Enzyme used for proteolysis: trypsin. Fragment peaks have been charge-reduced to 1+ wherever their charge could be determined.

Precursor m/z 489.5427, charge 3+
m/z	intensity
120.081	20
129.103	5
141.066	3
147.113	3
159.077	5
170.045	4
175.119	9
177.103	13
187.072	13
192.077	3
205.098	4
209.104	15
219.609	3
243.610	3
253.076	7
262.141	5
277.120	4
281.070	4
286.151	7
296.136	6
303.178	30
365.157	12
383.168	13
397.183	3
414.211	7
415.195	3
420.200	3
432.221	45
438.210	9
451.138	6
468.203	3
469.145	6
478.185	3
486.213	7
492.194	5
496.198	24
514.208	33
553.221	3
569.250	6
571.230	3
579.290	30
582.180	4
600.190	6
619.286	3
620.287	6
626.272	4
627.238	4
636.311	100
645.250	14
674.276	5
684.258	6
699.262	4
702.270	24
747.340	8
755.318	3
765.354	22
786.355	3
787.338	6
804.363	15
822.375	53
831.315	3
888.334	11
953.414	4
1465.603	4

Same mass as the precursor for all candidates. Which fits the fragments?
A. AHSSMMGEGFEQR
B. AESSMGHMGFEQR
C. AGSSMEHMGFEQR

The answer is A, AHSSMMGEGFEQR.

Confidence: confident
Fragment annotation: 175.119 [y1], 303.178 [y2], 432.221 [y3], 579.290 [y4], 636.311 [y5], 765.354 [y6], 822.375 [y7], 953.414 [y8], 209.104 [b2], 296.136 [b3], 383.168 [b4], 514.208 [b5], 645.250 [b6], 702.270 [b7], 831.315 [b8], 888.334 [b9], 286.151 [y2-NH3], 414.211 [y3-H2O], 415.195 [y3-NH3], 619.286 [y5-NH3], 747.340 [y6-H2O], 804.363 [y7-H2O], 468.203 [y8-H2O++], 365.157 [b4-H2O], 496.198 [b5-H2O], 627.238 [b6-H2O], 684.258 [b7-H2O], 486.213 [a5], 674.276 [a7], 159.077 [internal GE-CO], 177.103 [internal GF-CO], 187.072 [internal GE], 205.098 [internal GF], 277.120 [internal FE], 120.081 [imm(F)]